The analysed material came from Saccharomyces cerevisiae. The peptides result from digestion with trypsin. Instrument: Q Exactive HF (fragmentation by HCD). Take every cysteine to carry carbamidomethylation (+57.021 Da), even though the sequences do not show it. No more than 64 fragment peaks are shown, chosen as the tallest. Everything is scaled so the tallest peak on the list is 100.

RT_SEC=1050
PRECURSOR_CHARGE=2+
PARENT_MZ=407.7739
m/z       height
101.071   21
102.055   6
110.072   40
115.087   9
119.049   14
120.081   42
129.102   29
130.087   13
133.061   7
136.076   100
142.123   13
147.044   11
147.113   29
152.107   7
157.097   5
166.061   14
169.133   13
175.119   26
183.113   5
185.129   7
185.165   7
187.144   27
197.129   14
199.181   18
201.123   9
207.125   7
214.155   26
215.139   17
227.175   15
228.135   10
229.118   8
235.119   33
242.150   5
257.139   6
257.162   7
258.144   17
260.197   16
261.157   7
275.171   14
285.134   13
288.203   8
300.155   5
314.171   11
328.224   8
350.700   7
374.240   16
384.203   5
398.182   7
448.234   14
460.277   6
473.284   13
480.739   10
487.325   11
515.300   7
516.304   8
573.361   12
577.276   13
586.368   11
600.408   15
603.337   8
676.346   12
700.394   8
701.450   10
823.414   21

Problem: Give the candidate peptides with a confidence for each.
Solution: TLLLNIK (high, 98%)

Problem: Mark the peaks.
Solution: 129.10 = y1-H2O, 130.09 = y1-NH3, 147.11 = y1, 187.14 = a2, 197.13 = b2-H2O, 215.14 = b2, 260.20 = y2, 328.22 = b3, 374.24 = y3, 487.33 = y4, 600.41 = y5

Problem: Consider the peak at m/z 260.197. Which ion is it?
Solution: At m/z 260.197 the ion is y2, which denotes the last 2 residues (IK), charge 1+.